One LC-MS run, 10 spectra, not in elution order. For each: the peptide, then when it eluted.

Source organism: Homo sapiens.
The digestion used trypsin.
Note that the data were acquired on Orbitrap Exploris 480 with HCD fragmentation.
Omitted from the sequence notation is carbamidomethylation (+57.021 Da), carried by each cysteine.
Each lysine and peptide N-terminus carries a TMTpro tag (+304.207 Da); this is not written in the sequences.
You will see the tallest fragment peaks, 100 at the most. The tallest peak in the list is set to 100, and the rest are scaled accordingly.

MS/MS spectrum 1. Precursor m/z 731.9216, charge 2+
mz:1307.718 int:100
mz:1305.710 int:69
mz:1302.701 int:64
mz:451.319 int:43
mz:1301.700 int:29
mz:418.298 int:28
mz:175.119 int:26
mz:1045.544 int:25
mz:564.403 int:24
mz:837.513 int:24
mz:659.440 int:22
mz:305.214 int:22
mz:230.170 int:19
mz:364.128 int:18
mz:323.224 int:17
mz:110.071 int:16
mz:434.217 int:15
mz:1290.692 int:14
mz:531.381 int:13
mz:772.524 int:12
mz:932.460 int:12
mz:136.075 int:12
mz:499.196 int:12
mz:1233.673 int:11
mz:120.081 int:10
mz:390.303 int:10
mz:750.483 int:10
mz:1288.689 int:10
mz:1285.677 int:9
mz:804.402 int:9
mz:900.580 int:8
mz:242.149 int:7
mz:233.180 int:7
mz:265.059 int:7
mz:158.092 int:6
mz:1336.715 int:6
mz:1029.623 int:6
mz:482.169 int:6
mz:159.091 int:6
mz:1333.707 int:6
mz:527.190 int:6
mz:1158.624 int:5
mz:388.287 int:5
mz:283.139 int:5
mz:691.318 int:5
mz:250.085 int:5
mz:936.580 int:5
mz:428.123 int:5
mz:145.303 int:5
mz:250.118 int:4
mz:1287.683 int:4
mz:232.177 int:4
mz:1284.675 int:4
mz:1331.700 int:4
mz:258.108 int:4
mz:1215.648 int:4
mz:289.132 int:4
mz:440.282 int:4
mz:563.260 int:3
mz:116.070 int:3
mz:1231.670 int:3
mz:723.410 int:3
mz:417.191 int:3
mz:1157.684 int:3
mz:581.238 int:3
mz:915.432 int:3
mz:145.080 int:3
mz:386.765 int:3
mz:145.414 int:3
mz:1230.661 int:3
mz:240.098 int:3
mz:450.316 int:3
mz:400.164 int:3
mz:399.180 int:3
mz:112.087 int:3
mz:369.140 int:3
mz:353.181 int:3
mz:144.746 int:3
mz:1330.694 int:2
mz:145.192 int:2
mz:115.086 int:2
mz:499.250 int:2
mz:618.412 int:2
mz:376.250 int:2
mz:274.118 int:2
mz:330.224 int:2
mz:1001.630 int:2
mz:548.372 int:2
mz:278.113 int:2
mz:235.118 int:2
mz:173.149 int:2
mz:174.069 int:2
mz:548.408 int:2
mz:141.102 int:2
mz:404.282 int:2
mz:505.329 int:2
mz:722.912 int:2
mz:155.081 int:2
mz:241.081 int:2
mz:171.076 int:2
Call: LLQLQEQMR, 0.99
Annotation: y1 at 175.119, y3 at 434.217, y4 at 563.260, y5 at 691.318, y6 at 804.402, y7 at 932.460, y8 at 1045.544, b1 at 418.298, b2 at 531.381, b3 at 659.440, b4 at 772.524, b5 at 900.580, b6 at 1029.623, b7 at 1157.684, y1-NH3 at 158.092, y2-NH3 at 289.132, y3-NH3 at 417.191, y7-NH3 at 915.432, a1 at 390.303, a6 at 1001.630, p-H2O^2 at 722.912, p-NH3^2 at 723.410, int(QLQE) at 499.250, immonium R-NH3 at 112.087, cleaved tag at 305.214
tR = 78.1 min

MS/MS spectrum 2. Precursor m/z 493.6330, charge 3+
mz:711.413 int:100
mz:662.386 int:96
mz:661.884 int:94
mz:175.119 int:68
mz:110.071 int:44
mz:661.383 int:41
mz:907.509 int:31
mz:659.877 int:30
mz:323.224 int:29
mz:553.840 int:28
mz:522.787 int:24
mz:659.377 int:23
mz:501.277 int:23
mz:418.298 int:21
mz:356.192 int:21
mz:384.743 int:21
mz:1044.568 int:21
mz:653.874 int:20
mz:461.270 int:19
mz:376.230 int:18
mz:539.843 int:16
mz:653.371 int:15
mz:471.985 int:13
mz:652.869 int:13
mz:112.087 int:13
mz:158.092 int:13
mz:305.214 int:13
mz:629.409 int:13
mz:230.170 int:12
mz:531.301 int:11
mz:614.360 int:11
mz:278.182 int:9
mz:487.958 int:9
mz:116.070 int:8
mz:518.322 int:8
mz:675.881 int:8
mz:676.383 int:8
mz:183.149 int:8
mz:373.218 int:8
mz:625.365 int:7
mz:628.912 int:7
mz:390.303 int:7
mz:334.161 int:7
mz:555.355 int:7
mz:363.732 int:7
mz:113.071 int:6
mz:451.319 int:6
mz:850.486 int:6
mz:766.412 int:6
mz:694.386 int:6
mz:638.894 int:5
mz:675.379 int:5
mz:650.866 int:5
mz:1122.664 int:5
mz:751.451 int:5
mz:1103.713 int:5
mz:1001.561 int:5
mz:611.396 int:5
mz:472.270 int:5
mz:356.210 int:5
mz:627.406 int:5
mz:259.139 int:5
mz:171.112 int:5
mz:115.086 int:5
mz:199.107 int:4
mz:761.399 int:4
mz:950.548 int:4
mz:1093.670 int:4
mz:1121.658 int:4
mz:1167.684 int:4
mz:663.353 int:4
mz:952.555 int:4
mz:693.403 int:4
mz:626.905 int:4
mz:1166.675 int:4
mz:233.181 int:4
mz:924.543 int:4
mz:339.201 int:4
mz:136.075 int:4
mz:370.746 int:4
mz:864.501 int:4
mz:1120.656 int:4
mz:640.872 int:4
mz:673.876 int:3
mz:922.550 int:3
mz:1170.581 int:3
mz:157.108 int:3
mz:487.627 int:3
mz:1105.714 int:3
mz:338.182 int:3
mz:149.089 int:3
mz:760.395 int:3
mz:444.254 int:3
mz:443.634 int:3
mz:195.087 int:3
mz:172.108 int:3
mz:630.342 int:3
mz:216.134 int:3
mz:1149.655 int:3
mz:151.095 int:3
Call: LHGRPLGAPTR, 0.99
Annotation: y1 at 175.119, y3 at 373.218, y4 at 444.254, y5 at 501.277, y6 at 614.360, y7 at 711.413, y7^2 at 356.210, y9 at 924.543, y10^2 at 531.301, b1 at 418.298, b2 at 555.355, b2^2 at 278.182, b4^2 at 384.743, b7^2 at 518.322, b8^2 at 553.840, y1-H2O at 157.108, y1-NH3 at 158.092, y2-NH3 at 259.139, y3-NH3 at 356.192, y7-H2O at 693.403, y7-NH3 at 694.386, y8-NH3 at 850.486, y9-NH3 at 907.509, y10-NH3 at 1044.568, y10-NH3^2 at 522.787, b4-NH3 at 751.451, b4-NH3^2 at 376.230, a1 at 390.303, p-H2O^3 at 487.627, p-NH3^3 at 487.958, int(LG) at 171.112, int(HG) at 195.087, int(PT) at 199.107, int(PLGA) at 339.201, immonium H at 110.071, immonium R-NH3 at 112.087, cleaved tag at 305.214
tR = 28.1 min

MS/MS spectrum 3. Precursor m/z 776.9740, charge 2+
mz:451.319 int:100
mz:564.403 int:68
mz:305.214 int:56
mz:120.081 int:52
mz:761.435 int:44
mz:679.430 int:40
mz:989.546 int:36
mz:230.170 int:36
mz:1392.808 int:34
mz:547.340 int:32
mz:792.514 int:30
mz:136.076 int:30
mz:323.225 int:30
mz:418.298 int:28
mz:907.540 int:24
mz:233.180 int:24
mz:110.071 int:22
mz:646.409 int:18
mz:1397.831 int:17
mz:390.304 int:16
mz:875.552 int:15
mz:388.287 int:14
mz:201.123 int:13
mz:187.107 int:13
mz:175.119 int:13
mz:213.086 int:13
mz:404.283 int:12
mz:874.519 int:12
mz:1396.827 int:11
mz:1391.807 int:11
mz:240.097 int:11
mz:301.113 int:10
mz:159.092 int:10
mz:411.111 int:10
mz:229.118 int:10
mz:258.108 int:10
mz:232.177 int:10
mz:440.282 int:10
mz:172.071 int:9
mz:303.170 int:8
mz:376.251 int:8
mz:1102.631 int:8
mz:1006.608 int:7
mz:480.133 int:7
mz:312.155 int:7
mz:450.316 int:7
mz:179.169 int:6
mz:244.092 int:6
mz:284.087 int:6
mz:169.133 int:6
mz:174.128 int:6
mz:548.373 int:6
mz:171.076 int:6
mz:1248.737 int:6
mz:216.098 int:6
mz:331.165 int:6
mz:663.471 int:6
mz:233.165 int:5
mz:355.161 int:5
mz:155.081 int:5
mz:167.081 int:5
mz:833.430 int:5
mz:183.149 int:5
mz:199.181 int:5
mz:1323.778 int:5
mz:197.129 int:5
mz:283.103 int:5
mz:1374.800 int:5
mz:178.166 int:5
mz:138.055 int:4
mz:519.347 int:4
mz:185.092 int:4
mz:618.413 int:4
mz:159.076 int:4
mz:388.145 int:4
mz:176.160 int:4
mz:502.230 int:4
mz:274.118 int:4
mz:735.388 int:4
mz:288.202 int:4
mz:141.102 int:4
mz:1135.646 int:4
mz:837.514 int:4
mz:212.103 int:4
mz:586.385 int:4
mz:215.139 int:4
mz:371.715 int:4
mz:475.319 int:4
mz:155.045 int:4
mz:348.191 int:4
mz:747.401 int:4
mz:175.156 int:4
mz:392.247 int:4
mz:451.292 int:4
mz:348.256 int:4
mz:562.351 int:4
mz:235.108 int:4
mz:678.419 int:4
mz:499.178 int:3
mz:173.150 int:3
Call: LEVDIDIK, 0.99
Annotation: y1 at 451.319, y2 at 564.403, y3 at 679.430, y4 at 792.514, y5 at 907.540, y6 at 1006.608, y7 at 1135.646, b1 at 418.298, b2 at 547.340, b3 at 646.409, b4 at 761.435, b5 at 874.519, b6 at 989.546, b7 at 1102.631, a1 at 390.304, a2 at 519.347, a3 at 618.413, cleaved tag at 305.214
tR = 90.4 min

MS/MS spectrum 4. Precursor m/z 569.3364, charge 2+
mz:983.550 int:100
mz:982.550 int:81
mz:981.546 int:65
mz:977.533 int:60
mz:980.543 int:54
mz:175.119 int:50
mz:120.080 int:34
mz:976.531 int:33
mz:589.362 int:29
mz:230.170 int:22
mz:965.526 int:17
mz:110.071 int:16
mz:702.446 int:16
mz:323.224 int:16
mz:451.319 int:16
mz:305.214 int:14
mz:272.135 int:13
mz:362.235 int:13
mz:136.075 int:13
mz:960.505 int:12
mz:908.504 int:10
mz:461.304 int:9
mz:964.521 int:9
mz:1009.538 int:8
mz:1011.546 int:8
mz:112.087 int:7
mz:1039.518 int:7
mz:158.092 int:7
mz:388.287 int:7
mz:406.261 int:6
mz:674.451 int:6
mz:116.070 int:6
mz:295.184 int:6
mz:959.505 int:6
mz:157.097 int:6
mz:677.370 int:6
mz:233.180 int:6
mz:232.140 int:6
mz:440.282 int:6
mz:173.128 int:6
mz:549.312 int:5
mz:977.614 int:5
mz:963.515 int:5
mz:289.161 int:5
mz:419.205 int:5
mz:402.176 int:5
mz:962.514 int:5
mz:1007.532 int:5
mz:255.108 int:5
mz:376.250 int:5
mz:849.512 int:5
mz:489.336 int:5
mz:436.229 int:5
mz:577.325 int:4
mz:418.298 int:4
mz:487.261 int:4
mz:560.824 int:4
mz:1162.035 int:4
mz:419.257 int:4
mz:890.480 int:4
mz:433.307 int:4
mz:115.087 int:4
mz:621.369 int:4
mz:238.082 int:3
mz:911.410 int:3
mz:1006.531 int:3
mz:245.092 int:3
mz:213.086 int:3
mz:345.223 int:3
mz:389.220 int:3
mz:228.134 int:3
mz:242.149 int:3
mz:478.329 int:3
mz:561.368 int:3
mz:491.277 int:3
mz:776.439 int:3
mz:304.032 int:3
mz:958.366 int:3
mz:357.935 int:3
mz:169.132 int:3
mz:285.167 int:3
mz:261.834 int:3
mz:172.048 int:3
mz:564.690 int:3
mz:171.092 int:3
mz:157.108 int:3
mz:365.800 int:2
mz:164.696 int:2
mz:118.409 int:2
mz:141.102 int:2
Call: GVQLFNR, 0.99
Annotation: y1 at 175.119, y2 at 289.161, y3 at 436.229, y4 at 549.312, y5 at 677.370, y6 at 776.439, b1 at 362.235, b2 at 461.304, b3 at 589.362, b4 at 702.446, b5 at 849.512, y1-H2O at 157.108, y1-NH3 at 158.092, y2-NH3 at 272.135, y3-NH3 at 419.205, a2 at 433.307, a3 at 561.368, a4 at 674.451, p-NH3^2 at 560.824, int(QLF) at 389.220, immonium R-NH3 at 112.087, immonium F at 120.080, cleaved tag at 305.214
tR = 60.7 min

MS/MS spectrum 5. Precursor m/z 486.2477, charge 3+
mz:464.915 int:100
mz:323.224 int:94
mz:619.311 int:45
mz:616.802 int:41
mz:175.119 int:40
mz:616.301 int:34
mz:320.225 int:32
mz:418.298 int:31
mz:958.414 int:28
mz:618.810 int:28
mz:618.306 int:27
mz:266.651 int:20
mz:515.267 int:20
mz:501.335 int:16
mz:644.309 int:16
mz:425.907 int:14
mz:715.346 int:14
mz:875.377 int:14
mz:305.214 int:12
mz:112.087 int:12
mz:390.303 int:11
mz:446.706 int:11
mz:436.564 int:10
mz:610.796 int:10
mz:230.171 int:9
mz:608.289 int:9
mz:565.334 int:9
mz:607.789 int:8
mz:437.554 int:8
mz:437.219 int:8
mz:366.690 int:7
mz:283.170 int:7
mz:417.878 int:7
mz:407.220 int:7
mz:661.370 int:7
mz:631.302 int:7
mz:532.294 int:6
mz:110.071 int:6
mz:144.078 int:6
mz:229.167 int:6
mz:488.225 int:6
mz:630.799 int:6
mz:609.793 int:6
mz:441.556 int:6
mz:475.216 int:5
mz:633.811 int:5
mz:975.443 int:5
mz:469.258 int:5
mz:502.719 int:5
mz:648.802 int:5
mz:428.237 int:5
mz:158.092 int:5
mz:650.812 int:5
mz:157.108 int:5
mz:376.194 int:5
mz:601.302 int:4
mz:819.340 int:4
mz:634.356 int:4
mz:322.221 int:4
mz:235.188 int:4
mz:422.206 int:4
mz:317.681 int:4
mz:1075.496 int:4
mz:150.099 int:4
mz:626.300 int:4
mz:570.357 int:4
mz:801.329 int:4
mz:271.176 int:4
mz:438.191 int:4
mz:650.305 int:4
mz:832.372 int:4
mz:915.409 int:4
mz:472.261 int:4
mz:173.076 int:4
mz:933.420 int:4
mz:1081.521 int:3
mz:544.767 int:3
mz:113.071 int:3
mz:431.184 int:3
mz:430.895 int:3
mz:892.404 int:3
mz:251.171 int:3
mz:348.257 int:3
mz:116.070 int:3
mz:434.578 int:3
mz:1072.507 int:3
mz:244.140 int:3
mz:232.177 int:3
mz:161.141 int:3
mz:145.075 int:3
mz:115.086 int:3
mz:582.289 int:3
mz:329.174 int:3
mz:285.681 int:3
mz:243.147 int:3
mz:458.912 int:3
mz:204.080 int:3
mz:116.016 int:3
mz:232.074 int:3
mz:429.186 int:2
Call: LM(ox)CAESNRR, 0.99
Annotation: y1 at 175.119, y4 at 532.294, y4^2 at 266.651, y6^2 at 366.690, y7 at 892.404, y7^2 at 446.706, b1 at 418.298, b2 at 565.334, y1-H2O at 157.108, y1-NH3 at 158.092, y3-NH3 at 428.237, y4-NH3 at 515.267, y5-NH3 at 644.309, y6-NH3 at 715.346, y7-NH3 at 875.377, y7-NH3^2 at 438.191, y8-CH4SO at 975.443, b2-CH4SO at 501.335, b3-CH4SO at 661.370, a1 at 390.303, p-CH4SO^3 at 464.915, immonium R-NH3 at 112.087, cleaved tag at 305.214
tR = 23.6 min

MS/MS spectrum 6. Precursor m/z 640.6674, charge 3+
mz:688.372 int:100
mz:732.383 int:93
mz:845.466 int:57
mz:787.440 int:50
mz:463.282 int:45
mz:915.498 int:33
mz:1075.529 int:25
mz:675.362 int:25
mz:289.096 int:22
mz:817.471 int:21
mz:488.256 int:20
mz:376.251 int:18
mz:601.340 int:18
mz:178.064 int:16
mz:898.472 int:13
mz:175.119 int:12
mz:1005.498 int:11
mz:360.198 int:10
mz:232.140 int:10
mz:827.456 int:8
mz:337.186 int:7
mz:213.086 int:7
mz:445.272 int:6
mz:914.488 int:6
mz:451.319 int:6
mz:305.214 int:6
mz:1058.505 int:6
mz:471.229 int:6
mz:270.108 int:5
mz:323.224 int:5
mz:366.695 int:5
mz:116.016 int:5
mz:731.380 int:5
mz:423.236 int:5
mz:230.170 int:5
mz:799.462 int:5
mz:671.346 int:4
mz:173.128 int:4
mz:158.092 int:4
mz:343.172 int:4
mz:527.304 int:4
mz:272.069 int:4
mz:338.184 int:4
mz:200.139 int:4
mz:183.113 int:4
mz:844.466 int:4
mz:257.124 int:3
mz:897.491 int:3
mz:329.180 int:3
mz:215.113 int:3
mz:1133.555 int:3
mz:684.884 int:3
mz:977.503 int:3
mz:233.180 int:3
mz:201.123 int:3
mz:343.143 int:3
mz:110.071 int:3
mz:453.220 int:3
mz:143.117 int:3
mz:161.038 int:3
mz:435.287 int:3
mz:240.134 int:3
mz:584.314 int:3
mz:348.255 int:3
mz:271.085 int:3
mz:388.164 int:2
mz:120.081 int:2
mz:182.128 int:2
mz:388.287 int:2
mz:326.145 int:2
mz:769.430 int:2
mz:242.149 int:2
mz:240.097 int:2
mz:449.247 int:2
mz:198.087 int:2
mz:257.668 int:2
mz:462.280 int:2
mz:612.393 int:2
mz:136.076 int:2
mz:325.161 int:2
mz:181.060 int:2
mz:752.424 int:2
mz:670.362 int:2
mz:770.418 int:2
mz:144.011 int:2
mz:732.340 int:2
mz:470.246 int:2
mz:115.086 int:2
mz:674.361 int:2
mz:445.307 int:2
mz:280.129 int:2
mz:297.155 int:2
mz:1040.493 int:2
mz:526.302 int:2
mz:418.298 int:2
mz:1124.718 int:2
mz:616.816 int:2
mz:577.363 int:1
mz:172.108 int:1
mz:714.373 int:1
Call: ASPDGLCQVSLQQGR, 0.99
Annotation: y1 at 175.119, y2 at 232.140, y3 at 360.198, y4 at 488.256, y5 at 601.340, y6 at 688.372, y7 at 787.440, y8 at 915.498, y9 at 1075.529, b1 at 376.251, b2 at 463.282, b4 at 675.362, b5 at 732.383, b6 at 845.466, b7 at 1005.498, b8 at 1133.555, y1-NH3 at 158.092, y2-NH3 at 215.113, y3-NH3 at 343.172, y4-H2O at 470.246, y4-NH3 at 471.229, y5-NH3 at 584.314, y6-H2O at 670.362, y6-NH3 at 671.346, y7-H2O at 769.430, y7-NH3 at 770.418, y8-H2O at 897.491, y8-NH3 at 898.472, y8-H2O^2 at 449.247, y9-NH3 at 1058.505, b2-H2O at 445.272, b5-H2O at 714.373, b6-H2O at 827.456, a1 at 348.255, a2 at 435.287, a6 at 817.471, a7 at 977.503, int(SL-CO) at 173.128, int(SL-H2O) at 183.113, int(SL) at 201.123, int(PD) at 213.086, int(LQ) at 242.149, int(QQ) at 257.124, int(PDG) at 270.108, int(CQ) at 289.096, int(SLQ) at 329.180, int(CQV) at 388.164, cleaved tag at 305.214
tR = 61.4 min

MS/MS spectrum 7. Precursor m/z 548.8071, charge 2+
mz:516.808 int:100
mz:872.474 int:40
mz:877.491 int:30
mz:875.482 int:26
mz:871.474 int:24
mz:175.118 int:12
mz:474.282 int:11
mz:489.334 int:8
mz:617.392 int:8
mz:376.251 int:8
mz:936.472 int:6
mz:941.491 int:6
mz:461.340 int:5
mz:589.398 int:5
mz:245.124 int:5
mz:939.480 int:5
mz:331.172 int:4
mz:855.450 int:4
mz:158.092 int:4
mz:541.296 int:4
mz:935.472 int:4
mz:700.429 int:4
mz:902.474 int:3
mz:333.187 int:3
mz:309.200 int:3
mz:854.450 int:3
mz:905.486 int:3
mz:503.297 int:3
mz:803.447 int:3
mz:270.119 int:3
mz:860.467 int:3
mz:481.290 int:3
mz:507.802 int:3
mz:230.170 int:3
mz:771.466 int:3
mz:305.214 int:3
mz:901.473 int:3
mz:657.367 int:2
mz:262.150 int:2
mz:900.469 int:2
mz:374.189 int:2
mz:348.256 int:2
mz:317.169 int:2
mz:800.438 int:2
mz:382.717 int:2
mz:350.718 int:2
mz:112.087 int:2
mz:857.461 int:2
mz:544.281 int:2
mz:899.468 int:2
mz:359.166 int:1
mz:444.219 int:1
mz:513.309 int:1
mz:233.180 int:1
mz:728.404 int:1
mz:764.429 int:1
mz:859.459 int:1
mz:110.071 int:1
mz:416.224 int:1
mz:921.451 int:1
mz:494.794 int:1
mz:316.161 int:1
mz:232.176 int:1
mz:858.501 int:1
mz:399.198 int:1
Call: AIQM(ox)ASR, 0.99
Annotation: y1 at 175.118, y2 at 262.150, y3 at 333.187, b1 at 376.251, b2 at 489.334, b3 at 617.392, b4 at 764.429, y1-NH3 at 158.092, y2-NH3 at 245.124, y3-NH3 at 316.161, y4-CH4SO at 416.224, y5-CH4SO at 544.281, y6-CH4SO at 657.367, b4-CH4SO at 700.429, b5-CH4SO at 771.466, b6-CH4SO at 858.501, a1 at 348.256, a2 at 461.340, a3 at 589.398, p-CH4SO^2 at 516.808, immonium R-NH3 at 112.087, cleaved tag at 305.214
tR = 26.0 min

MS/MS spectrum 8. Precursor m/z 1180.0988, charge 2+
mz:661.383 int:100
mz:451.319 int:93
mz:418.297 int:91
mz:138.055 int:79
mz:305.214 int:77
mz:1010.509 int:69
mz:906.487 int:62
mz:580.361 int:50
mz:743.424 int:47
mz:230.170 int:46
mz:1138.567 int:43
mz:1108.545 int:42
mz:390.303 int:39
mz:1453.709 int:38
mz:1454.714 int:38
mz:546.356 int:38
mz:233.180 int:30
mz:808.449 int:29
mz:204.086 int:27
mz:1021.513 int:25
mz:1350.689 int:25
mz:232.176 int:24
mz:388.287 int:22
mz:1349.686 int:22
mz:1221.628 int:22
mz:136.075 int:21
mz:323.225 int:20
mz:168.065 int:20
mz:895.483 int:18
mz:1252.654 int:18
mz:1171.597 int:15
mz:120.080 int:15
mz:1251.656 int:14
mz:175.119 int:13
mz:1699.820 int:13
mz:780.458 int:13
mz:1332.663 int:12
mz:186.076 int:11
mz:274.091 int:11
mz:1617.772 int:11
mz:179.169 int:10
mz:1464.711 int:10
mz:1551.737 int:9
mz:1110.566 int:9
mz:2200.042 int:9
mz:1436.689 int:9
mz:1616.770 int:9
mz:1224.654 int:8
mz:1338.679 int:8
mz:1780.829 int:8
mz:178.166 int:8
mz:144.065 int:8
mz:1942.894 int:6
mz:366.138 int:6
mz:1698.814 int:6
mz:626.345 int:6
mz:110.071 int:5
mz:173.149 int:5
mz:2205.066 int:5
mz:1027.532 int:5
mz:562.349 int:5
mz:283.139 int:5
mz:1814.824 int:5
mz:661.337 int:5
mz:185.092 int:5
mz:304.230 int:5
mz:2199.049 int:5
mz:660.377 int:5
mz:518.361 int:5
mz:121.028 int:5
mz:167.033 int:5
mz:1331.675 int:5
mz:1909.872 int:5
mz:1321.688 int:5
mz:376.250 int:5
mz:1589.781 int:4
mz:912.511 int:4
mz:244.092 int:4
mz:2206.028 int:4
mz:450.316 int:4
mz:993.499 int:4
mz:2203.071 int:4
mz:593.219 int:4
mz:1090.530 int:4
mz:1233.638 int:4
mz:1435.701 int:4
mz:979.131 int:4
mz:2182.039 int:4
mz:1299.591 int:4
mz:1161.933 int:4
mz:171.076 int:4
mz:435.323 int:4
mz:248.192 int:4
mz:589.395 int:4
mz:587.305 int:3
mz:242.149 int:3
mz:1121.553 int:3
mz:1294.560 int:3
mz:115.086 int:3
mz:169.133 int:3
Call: LQDFSDQLSDYYEK, 0.99
Annotation: y1 at 451.319, y2 at 580.361, y3 at 743.424, y4 at 906.487, y5 at 1021.513, y6 at 1108.545, y7 at 1221.628, y8 at 1349.686, y9 at 1464.711, y10 at 1551.737, y11 at 1698.814, b1 at 418.297, b2 at 546.356, b3 at 661.383, b4 at 808.449, b5 at 895.483, b6 at 1010.509, b7 at 1138.567, b8 at 1251.656, b9 at 1338.679, b10 at 1453.709, b11 at 1616.770, y2-H2O at 562.349, y6-H2O at 1090.530, y8-H2O at 1331.675, y8-NH3 at 1332.663, b8-H2O at 1233.638, b10-H2O at 1435.701, b10-NH3 at 1436.689, a1 at 390.303, a2 at 518.361, a4 at 780.458, a7 at 1110.566, int(QL) at 242.149, int(QD) at 244.092, immonium F at 120.080, immonium Y at 136.075, cleaved tag at 305.214, b8+i at 1252.654, y8+i at 1350.689, b10+i at 1454.714, b11+i at 1617.772
tR = 93.7 min

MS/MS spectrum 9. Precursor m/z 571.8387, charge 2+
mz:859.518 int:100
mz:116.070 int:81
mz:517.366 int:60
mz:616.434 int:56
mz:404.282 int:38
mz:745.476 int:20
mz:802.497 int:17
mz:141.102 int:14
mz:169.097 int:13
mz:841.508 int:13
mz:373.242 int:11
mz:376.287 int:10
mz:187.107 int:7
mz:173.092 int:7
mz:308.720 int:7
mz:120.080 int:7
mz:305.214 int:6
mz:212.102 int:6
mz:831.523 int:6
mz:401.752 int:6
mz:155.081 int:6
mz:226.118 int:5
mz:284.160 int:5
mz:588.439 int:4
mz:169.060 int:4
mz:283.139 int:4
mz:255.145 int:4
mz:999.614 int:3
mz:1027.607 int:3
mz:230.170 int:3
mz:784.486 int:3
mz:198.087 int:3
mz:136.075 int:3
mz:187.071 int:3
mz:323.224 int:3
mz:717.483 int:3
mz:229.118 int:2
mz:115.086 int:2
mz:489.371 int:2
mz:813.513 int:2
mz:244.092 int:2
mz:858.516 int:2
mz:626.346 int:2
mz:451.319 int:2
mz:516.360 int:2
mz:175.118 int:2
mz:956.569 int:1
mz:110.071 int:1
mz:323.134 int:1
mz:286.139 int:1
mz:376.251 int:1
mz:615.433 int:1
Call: VLVEGGPAP, 0.99
Annotation: y1 at 116.070, y2 at 187.107, y3 at 284.160, b1 at 404.282, b2 at 517.366, b3 at 616.434, b4 at 745.476, b5 at 802.497, b6 at 859.518, b7 at 956.569, b8 at 1027.607, y2-H2O at 169.097, b5-H2O at 784.486, b6-H2O at 841.508, a1 at 376.287, a2 at 489.371, a3 at 588.439, a4 at 717.483, a6 at 831.523, a8 at 999.614, int(GP) at 155.081, int(EG-H2O) at 169.060, int(EG) at 187.071, int(GGP) at 212.102, int(GPA) at 226.118, int(VE) at 229.118, int(EGG) at 244.092, int(GGPA) at 283.139, int(VEG) at 286.139, cleaved tag at 305.214
tR = 79.2 min

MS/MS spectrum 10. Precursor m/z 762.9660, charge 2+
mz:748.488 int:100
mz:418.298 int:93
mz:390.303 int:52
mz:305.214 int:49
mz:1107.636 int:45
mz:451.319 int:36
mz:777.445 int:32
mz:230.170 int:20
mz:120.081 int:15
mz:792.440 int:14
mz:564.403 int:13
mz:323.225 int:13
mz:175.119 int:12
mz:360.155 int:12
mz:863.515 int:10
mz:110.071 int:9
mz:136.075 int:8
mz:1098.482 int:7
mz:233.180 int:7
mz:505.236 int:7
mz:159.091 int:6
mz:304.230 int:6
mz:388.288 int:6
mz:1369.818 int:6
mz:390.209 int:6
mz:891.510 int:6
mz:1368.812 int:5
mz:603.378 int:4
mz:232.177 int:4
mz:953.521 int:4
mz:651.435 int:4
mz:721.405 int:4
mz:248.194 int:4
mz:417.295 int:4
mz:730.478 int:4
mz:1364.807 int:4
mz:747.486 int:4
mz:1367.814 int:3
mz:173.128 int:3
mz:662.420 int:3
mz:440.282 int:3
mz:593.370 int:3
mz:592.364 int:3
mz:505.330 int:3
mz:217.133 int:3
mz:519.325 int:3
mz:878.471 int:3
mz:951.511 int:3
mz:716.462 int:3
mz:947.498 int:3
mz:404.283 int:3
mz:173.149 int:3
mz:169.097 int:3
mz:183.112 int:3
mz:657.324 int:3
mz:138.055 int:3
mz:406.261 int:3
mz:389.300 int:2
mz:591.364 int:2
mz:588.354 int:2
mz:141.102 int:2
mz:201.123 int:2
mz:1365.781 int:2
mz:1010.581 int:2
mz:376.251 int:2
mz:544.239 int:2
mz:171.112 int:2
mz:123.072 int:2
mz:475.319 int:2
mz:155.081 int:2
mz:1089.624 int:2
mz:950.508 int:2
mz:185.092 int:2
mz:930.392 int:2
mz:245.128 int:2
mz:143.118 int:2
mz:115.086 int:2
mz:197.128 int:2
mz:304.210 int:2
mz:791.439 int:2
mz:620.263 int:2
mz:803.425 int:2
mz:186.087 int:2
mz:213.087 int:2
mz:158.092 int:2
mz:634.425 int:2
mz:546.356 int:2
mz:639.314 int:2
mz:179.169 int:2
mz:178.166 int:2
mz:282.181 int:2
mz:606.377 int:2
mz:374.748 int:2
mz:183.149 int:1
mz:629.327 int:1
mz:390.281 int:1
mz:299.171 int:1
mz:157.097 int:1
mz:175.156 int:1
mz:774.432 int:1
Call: IPFDPSLK, 0.98
Annotation: y1 at 451.319, y2 at 564.403, y3 at 651.435, y4 at 748.488, y4^2 at 374.748, y5 at 863.515, y6 at 1010.581, y7 at 1107.636, b1 at 418.298, b3 at 662.420, b4 at 777.445, y4-H2O at 730.478, y7-H2O at 1089.624, a1 at 390.303, a3 at 634.425, int(PS-CO) at 157.097, int(SL-CO) at 173.128, int(SL-H2O) at 183.112, int(PS) at 185.092, int(SL) at 201.123, int(DP) at 213.087, int(PF-CO) at 217.133, int(PF) at 245.128, int(PFD) at 360.155, int(PFDPS) at 544.239, int(PFDPSL) at 657.324, immonium F at 120.081, cleaved tag at 305.214
tR = 89.7 min